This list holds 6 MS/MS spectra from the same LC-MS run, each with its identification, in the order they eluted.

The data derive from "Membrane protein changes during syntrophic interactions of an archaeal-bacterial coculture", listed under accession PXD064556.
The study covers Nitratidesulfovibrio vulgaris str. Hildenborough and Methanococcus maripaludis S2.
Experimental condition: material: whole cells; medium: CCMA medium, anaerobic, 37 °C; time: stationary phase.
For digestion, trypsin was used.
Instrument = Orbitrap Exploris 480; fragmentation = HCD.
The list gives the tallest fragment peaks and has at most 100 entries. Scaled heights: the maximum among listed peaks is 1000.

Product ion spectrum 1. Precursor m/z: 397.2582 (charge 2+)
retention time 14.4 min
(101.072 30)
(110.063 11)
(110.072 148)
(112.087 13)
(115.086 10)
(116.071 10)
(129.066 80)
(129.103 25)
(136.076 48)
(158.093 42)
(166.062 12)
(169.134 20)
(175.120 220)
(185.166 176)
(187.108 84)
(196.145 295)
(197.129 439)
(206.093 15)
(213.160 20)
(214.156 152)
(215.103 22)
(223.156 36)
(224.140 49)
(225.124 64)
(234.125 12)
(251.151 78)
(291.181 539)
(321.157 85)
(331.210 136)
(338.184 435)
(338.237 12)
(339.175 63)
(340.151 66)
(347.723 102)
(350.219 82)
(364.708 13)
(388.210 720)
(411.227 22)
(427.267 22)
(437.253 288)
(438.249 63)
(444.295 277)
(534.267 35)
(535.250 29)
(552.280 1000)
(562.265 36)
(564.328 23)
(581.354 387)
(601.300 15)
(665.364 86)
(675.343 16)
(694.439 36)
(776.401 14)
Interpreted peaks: 175.120 [y1 +R] | 331.210 [y3 +GV] | 444.295 [y4 +L] | 581.354 [y5 +H] | 291.181 [y5^2] | 694.439 [y6 +I] | 347.723 [y6^2] | 213.160 [b2 +VI] | 350.219 [b3 +H] | 158.093 [y1-NH3] | 427.267 [y4-NH3] | 564.328 [y5-NH3] | 185.166 [a2] | 110.072 [immonium H] | 112.087 [immonium R-NH3]
Matches:
- VIHLGVR | firm
Formula: C36H64N12O8
Calculated monoisotopic mass: 792.4970 Da
Error: +6.1 ppm
Source protein: Vitamin B12-dependent ribonucleotide reductase (DVU_3379, Q725P5)
Organism: Nitratidesulfovibrio vulgaris

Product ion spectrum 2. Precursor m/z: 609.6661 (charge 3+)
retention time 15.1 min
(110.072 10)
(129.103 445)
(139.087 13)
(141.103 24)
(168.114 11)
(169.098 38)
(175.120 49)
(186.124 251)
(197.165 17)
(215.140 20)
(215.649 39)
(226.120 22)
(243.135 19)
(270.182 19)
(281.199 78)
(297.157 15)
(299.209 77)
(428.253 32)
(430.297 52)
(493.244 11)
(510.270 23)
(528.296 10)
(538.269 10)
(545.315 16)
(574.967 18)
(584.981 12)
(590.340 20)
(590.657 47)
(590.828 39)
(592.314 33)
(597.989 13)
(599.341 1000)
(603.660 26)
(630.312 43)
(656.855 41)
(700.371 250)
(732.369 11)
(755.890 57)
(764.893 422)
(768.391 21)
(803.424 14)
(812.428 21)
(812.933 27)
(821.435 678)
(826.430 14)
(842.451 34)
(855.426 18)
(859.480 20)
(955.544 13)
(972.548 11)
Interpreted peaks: 175.120 [y1 +R] | 215.649 [y3^2 +VR] | 545.315 [y4 +D] | 859.480 [y7 +SQV] | 599.341 [y10^2 +PQI] | 656.855 [y11^2 +D] | 700.371 [y12^2 +S] | 764.893 [y13^2 +E] | 821.435 [y14^2 +L] | 590.657 [y15^3 +K] | 186.124 [b2 +GK] | 299.209 [b3 +L] | 428.253 [b4 +E] | 630.312 [b6 +SD] | 855.426 [b8 +PQ] | 528.296 [y4-NH3] | 842.451 [y7-NH3] | 955.544 [y8-NH3] | 590.340 [y10-H2O^2] | 590.828 [y10-NH3^2] | 755.890 [y13-H2O^2] | 812.428 [y14-H2O^2] | 168.114 [b2-H2O] | 169.098 [b2-NH3] | 281.199 [b3-H2O] | 141.103 [b3-H2O^2] | 603.660 [p-H2O^3] | 215.140 [LE-CO internal] | 226.120 [PQ internal] | 243.135 [LE internal] | 812.933 [y14-H2O^2 M+1]
Matches:
- GKLESDPQISQVDVRR | firm
Formula: C76H131N25O27
Calculated monoisotopic mass: 1825.9646 Da
Error: +6.5 ppm
Source protein: Heterodisulfide reductase, A subunit (hdrA, Q729E9)
Organism: Nitratidesulfovibrio vulgaris

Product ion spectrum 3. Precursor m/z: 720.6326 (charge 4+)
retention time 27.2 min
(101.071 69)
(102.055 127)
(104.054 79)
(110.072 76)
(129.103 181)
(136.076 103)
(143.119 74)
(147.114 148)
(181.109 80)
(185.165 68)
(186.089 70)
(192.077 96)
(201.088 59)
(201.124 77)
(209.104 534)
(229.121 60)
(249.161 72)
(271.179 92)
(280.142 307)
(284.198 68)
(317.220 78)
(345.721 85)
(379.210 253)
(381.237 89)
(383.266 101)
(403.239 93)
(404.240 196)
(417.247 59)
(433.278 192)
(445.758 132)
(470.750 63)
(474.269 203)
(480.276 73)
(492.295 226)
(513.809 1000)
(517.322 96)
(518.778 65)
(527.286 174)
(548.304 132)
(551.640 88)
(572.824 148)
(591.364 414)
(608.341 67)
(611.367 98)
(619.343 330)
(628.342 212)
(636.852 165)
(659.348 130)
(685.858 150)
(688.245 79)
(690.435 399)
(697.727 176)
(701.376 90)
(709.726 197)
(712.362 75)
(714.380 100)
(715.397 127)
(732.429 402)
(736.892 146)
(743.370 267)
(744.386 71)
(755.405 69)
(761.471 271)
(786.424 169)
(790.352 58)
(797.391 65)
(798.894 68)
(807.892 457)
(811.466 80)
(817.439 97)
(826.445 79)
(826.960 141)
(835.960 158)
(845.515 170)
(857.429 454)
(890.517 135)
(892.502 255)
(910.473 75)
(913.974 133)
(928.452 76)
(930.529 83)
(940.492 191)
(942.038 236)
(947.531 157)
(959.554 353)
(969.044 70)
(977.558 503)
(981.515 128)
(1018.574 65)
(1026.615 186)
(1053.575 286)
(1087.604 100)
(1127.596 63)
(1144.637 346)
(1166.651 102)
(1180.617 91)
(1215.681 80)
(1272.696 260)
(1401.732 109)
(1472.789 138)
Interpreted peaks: 147.114 [y1 +K] | 417.247 [y4 +AAQ] | 1026.615 [y10] | 513.809 [y10^2] | 628.342 [y13^2 +GGD] | 685.858 [y14^2 +D] | 743.370 [y15^2 +D] | 807.892 [y16^2 +E] | 857.429 [y17^2 +V] | 913.974 [y18^2 +I] | 186.089 [b3 +AGG] | 940.492 [b10] | 470.750 [b10^2] | 1053.575 [b11 +L] | 527.286 [b11^2] | 1166.651 [b12 +I] | 755.405 [b15^2 +VED] | 129.103 [y1-H2O] | 619.343 [y13-H2O^2] | 798.894 [y16-H2O^2] | 518.778 [b11-NH3^2] | 101.071 [a2] | 102.055 [immonium E]
Matches:
- AGGINGNKVELIVEDDGGDPRTAALAAQK | good
Formula: C121H203N37O44
Calculated monoisotopic mass: 2878.4785 Da
Error: +7.9 ppm
Source protein: Amino acid ABC transporter, periplasmic-binding protein (DVU_0712, Q72E67)
Organism: Nitratidesulfovibrio vulgaris
Looks chimeric with: AHAVIVVAEGAGQNLLADTGKK/3 at m/z 721.41, with 209.104 [b2] | 280.142 [b3] | 379.210 [b4] | 433.278 [y4] | 492.295 [b5] | 548.304 [y5] | 591.364 [b6] | 690.435 [b7] | 732.429 [y7] | 761.471 [b8] | 845.515 [y8] | 890.517 [b9] | 947.531 [b10] | 959.554 [y9] | 1018.574 [b11] | 1144.637 [y11] | 1215.681 [y12] | 1272.696 [y13] | 1401.732 [y14]

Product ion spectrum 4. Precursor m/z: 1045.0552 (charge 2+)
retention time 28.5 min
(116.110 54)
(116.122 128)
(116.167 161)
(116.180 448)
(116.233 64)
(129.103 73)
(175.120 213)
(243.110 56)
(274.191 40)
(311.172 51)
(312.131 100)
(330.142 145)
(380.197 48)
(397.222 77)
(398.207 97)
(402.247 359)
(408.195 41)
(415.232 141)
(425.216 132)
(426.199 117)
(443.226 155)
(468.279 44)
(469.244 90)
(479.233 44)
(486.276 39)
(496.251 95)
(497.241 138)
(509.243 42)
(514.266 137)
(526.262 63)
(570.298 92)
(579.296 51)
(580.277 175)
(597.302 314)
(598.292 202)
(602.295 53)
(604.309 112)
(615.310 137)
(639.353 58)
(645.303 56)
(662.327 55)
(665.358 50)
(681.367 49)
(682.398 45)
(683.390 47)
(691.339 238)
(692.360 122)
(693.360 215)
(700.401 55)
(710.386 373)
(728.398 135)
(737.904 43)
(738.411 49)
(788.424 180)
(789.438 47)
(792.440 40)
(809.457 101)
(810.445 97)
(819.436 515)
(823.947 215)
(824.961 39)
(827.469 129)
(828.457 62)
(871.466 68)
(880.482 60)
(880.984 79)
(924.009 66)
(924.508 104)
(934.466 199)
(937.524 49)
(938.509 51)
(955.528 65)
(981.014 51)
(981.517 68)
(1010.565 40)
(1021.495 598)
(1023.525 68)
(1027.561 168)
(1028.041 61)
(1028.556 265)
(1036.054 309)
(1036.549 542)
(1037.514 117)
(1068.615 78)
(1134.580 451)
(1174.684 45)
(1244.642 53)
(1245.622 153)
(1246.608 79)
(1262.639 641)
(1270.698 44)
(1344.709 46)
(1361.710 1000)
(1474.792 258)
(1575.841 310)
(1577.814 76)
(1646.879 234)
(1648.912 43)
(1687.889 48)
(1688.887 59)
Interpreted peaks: 175.120 [y1 +R] | 274.191 [y2 +V] | 402.247 [y3 +Q] | 604.309 [y5 +SD] | 691.339 [y6 +S] | 819.436 [y7 +K] | 934.466 [y8 +D] | 1021.495 [y9 +S] | 1134.580 [y10 +L] | 1262.639 [y11 +Q] | 1361.710 [y12 +V] | 681.367 [y12^2] | 1474.792 [y13 +I] | 737.904 [y13^2] | 1575.841 [y14 +T] | 788.424 [y14^2] | 1646.879 [y15 +A] | 823.947 [y15^2] | 880.482 [y16^2 +L] | 924.009 [y17^2 +S] | 981.014 [y18^2 +N] | 243.110 [b3 +AGN] | 330.142 [b4 +S] | 443.226 [b5 +L] | 514.266 [b6 +A] | 615.310 [b7 +T] | 728.398 [b8 +I] | 827.469 [b9 +V] | 955.528 [b10 +Q] | 1068.615 [b11 +L] | 1244.642 [y11-H2O] | 1245.622 [y11-NH3] | 312.131 [b4-H2O] | 425.216 [b5-H2O] | 426.199 [b5-NH3] | 496.251 [b6-H2O] | 497.241 [b6-NH3] | 597.302 [b7-H2O] | 598.292 [b7-NH3] | 710.386 [b8-H2O] | 809.457 [b9-H2O] | 810.445 [b9-NH3] | 937.524 [b10-H2O] | 938.509 [b10-NH3] | 415.232 [a5] | 700.401 [a8] | 1036.054 [p-H2O^2] | 1036.549 [p-NH3^2] | 738.411 [y13^2 M+1] | 880.984 [y16^2 M+1] | 924.508 [y17^2 M+1] | 981.517 [y18^2 M+1]
Matches:
- AGNSLATIVQLSDKSSDQVR | firm
Formula: C86H149N27O33
Calculated monoisotopic mass: 2088.0811 Da
Error: +7.1 ppm
Source protein: Methyl-accepting chemotaxis protein (DVU_1857, Q72AY3)
Organism: Nitratidesulfovibrio vulgaris

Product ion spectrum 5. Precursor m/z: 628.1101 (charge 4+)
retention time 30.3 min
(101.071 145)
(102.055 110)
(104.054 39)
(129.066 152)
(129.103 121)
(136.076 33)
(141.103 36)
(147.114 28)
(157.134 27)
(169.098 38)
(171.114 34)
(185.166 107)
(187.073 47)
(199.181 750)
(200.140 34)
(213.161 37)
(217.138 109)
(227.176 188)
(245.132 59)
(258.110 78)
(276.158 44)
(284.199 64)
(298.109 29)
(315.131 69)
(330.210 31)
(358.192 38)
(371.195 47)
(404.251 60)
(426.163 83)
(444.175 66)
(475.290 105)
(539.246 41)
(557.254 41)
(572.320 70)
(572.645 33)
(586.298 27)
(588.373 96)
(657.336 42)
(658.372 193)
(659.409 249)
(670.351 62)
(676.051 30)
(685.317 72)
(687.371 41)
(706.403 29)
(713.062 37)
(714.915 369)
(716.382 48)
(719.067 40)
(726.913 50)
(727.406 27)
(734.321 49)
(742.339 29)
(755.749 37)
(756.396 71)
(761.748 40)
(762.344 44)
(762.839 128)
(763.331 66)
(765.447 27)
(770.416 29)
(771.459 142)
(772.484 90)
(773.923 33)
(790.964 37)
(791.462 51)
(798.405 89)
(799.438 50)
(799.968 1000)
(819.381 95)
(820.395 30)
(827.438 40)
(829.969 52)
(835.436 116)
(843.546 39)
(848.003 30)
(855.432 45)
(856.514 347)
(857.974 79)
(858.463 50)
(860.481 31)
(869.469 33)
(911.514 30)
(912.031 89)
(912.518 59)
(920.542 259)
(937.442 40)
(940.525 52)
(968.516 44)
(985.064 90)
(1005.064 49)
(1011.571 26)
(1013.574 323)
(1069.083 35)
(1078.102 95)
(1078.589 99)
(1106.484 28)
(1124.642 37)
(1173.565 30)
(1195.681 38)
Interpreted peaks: 147.114 [y1 +K] | 276.158 [y2 +E] | 404.251 [y3 +K] | 475.290 [y4 +A] | 588.373 [y5 +L] | 659.409 [y6 +A] | 330.210 [y6^2] | 843.546 [y8 +AI] | 658.372 [y12^2] | 714.915 [y13^2 +I] | 771.459 [y14^2 +I] | 799.968 [y15^2 +G] | 856.514 [y16^2 +L] | 920.542 [y17^2 +Q] | 985.064 [y18^2 +E] | 1013.574 [y19^2 +G] | 676.051 [y19^3] | 1078.102 [y20^2 +E] | 719.067 [y20^3] | 761.748 [y22^3 +GA] | 799.438 [y23^3 +I] | 227.176 [b2 +LI] | 284.199 [b3 +G] | 670.351 [b7] | 798.405 [b8 +Q] | 968.516 [b10 +LG] | 869.469 [b17^2] | 129.103 [y1-H2O] | 706.403 [y13-NH3^2] | 790.964 [y15-H2O^2] | 791.462 [y15-NH3^2] | 848.003 [y16-NH3^2] | 912.031 [y17-NH3^2] | 1005.064 [y19-NH3^2] | 1069.083 [y20-H2O^2] | 199.181 [a2] | 129.066 [GA internal] | 171.114 [IG internal] | 187.073 [EG internal] | 200.140 [AK internal] | 258.110 [EQ internal] | 315.131 [GEQ internal] | 371.195 [EQL internal] | 444.175 [EGEQ internal] | 101.071 [immonium Q] | 102.055 [immonium E]
Matches:
- LIGAEGEQLGIISRNDAIALAKEK | firm
Formula: C109H189N31O36
Calculated monoisotopic mass: 2508.3912 Da
Error: +8.0 ppm
Source protein: Translation initiation factor IF-3 (infC, Q728R6)
Organism: Nitratidesulfovibrio vulgaris

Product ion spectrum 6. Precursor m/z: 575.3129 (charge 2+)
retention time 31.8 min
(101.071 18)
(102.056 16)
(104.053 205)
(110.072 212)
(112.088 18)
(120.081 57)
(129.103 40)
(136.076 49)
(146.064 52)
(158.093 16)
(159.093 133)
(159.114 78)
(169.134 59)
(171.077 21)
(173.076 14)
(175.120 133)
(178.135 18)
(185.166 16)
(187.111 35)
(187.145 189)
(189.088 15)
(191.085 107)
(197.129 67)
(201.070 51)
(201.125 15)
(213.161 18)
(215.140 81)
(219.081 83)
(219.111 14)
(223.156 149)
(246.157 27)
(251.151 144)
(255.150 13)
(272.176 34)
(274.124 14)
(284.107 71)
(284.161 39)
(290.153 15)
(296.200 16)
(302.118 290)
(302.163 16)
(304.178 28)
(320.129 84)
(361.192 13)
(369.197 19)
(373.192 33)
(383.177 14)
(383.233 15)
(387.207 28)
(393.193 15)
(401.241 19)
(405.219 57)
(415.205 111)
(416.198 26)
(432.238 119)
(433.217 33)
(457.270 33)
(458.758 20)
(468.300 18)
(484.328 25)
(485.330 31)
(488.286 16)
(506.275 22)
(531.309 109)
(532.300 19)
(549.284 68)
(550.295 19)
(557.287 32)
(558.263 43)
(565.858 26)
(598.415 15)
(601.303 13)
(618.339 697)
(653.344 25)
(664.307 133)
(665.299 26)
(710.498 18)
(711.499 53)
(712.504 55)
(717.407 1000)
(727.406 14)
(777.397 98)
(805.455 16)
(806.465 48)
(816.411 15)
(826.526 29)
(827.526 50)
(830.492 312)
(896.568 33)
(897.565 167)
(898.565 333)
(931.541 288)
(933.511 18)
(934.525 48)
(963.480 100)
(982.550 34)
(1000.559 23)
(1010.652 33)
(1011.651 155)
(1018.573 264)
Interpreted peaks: 175.120 [y1 +R] | 246.157 [y2 +A] | 432.238 [y3 +W] | 531.309 [y4 +V] | 618.339 [y5 +S] | 717.407 [y6 +V] | 830.492 [y7 +I] | 931.541 [y8 +T] | 1018.573 [y9 +S] | 219.081 [b2 +MS] | 320.129 [b3 +T] | 433.217 [b4 +I] | 158.093 [y1-NH3] | 457.270 [y8-H2O^2] | 1000.559 [y9-H2O] | 201.070 [b2-H2O] | 302.118 [b3-H2O] | 415.205 [b4-H2O] | 601.303 [b6-H2O] | 191.085 [a2] | 405.219 [a4] | 171.077 [ST-H2O internal] | 185.166 [IV-CO internal] | 187.145 [TI-CO internal] | 189.088 [ST internal] | 197.129 [TI-H2O internal] | 213.161 [IV internal] | 215.140 [TI internal] | 373.192 [SVW internal] | 401.241 [STIV internal] | 104.053 [immonium M] | 112.088 [immonium R-NH3] | 159.093 [immonium W]
Matches:
- MSTIVSVWAR | firm
Formula: C51H84N14O14S
Calculated monoisotopic mass: 1148.6012 Da
Error: +8.7 ppm
Source protein: Enolase (eno, Q72F92)
Organism: Nitratidesulfovibrio vulgaris